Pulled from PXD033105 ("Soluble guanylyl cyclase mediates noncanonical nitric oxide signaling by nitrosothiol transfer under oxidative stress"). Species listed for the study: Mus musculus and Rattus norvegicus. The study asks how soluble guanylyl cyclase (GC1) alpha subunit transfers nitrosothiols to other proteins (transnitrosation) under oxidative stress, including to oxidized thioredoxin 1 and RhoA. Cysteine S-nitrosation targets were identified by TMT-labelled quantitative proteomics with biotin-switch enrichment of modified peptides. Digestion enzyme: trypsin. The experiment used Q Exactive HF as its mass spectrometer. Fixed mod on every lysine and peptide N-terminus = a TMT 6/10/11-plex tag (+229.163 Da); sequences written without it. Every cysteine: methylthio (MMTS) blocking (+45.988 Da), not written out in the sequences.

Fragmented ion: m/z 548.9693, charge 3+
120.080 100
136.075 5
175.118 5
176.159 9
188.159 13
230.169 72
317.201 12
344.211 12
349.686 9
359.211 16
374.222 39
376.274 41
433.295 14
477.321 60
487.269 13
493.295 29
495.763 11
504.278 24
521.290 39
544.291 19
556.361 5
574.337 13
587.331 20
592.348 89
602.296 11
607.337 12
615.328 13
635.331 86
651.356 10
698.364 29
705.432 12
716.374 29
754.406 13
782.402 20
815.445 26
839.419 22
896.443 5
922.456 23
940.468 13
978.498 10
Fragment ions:
y1 +K: 376.274
y2 +T: 477.321
y3 +D: 592.348
y4 +L: 705.432
b1 +S: 317.201
b2 +G: 374.222
b3 +F: 521.290
b4 +N: 635.331
b5 +F: 782.402
b6 +G: 839.419
b7 +T: 940.468
y3-18: 574.337
y4-18^2: 344.211
b7-18: 922.456
a3: 493.295
a4: 607.337
a5: 754.406
imm. F: 120.080
tag ion: 230.169
Peptide call: SGFNFGTLDTK
Estimated probability: 50%
Alternative assignments: SGFNFGTIDTK (50%)
The sequence fits with Ile and with Leu.
Neutral mass: 1643.886 Da